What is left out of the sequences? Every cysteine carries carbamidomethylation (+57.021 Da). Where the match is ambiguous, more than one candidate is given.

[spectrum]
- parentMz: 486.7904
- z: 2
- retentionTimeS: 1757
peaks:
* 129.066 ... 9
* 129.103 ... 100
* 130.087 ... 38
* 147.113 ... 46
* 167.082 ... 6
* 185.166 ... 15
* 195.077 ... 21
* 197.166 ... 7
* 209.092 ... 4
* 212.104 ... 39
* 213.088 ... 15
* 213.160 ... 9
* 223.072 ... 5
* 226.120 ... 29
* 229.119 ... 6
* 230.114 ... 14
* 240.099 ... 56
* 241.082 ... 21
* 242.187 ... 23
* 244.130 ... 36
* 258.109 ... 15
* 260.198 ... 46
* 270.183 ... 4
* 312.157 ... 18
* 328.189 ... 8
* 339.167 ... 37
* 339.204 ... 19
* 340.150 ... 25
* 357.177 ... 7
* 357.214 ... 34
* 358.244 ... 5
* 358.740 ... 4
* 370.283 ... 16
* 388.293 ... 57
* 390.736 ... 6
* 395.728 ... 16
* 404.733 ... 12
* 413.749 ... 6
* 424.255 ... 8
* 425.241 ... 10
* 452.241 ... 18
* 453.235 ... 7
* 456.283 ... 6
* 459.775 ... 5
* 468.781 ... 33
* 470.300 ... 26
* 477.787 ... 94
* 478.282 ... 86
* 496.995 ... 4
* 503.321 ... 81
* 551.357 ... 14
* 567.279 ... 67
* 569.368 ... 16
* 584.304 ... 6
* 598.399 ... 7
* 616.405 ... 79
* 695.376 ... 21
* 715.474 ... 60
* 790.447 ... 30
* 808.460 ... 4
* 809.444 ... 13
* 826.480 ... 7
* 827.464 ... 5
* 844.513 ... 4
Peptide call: QEVIDKLK 0.99
Modified residues: none
Calculated mass: 971.5651 Da
Matched intensity: 76%
Bonds covered: 7 of 7
Measured neutral mass: 971.566 Da
Matched peaks:
m/z 129.10: y_1-H2O
m/z 477.79: parent-H2O 2+
m/z 478.28: parent-NH3 2+
m/z 503.32: y_4
m/z 616.41: y_5
m/z 567.28: b_5-H2O
m/z 715.47: y_6
m/z 388.29: y_3
m/z 240.10: b_2-H2O
m/z 147.11: y_1
m/z 260.20: y_2
m/z 130.09: y_1-NH3
m/z 339.17: b_3-H2O
m/z 244.13: int(DK)
m/z 357.21: int(IDK)
m/z 470.30: int(IDKL)
m/z 340.15: b_3-NH3
m/z 242.19: y_2-H2O
m/z 241.08: b_2-NH3
m/z 695.38: b_6-H2O
m/z 370.28: y_3-H2O
m/z 258.11: b_2
m/z 185.17: int(VI-CO)
m/z 230.11: a_2
m/z 809.44: b_7-NH3
m/z 404.73: b_7-H2O 2+
m/z 213.16: int(VI)
m/z 328.19: int(VID)
m/z 598.40: y_5-H2O
m/z 453.24: b_4-NH3
m/z 357.18: b_3
m/z 456.28: int(VIDK)
m/z 229.12: int(EV)
m/z 358.24: y_6 2+
m/z 844.51: y_7
m/z 808.46: b_7-H2O

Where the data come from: This one is from Homo sapiens. Proteins were cut into peptides with trypsin. Fragmentation by HCD.